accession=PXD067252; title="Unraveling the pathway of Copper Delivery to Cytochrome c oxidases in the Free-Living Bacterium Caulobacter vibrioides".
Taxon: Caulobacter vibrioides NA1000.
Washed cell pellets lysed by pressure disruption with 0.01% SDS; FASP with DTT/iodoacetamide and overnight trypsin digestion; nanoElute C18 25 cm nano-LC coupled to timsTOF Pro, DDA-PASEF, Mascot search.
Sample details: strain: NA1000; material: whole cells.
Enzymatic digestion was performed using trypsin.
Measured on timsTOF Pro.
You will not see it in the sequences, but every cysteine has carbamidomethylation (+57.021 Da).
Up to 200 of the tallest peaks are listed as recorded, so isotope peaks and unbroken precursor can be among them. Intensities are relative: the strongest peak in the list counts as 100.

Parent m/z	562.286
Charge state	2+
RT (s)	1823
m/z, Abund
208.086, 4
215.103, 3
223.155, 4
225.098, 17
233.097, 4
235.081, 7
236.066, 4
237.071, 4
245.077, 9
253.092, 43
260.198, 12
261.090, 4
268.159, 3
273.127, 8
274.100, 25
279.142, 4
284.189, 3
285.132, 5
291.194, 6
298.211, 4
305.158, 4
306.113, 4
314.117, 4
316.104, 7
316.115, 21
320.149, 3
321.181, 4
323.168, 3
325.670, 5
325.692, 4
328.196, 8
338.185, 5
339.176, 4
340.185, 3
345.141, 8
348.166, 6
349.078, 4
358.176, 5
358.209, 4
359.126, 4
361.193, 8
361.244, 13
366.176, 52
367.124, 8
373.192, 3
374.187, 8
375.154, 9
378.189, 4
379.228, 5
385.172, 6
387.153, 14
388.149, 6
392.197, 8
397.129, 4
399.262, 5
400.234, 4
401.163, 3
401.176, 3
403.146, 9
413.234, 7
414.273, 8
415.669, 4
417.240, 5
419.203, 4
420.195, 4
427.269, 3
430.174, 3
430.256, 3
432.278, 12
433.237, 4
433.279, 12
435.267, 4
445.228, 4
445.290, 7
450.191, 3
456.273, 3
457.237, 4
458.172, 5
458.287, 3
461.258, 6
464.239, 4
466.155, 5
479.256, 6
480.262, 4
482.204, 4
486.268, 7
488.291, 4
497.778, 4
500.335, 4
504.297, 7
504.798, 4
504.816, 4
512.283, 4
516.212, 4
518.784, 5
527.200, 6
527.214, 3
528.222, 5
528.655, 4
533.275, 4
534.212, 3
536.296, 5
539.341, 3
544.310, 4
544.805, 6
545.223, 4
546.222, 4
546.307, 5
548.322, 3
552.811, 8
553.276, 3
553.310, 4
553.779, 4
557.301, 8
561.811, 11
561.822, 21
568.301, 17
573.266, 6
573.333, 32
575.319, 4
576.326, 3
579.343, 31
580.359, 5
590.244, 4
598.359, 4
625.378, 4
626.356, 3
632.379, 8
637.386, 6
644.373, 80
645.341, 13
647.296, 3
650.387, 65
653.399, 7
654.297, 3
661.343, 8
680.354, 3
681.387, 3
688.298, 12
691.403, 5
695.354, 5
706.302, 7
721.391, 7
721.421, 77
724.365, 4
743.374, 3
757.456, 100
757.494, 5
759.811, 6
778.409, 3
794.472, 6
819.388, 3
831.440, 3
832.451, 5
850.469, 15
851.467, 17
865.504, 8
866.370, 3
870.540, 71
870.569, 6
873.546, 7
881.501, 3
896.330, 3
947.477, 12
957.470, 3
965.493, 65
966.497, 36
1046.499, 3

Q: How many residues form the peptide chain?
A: 11 residues long.

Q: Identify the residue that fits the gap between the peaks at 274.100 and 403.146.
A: With a residue mass of 129.043, glutamate (E) matches the gap of 129.046.

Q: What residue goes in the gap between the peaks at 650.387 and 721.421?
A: The interval measures 71.034 and matches alanine (A), residue mass 71.037.

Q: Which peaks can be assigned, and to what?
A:
  260.20 y2
  361.24 y3
  432.28 y4
  579.34 y5
  650.39 y6
  325.69 y6^2
  721.42 y7
  850.47 y8
  965.49 y9
  274.10 b3
  403.15 b4
  545.22 b6
  414.27 y4-H2O
  632.38 y6-H2O
  832.45 y8-H2O
  947.48 y9-H2O
  527.20 b6-H2O
  553.28 precursor-H2O^2
  553.78 precursor-NH3^2
  316.12 internal-ADE
  387.15 internal-ADEA
  966.50 y9+i

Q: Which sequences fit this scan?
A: SADEAAFATLK
Confidence in the match: 0.99

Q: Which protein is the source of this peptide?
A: Alanine racemase (CCNA_03204, A0A0H3CCM6), residues 192 to 202.

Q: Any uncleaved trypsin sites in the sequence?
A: There are none.

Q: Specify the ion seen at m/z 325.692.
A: m/z 325.692: y6^2, the last 6 residues (AFATLK), charge 2+.

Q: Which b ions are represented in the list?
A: b3, b4 and b6.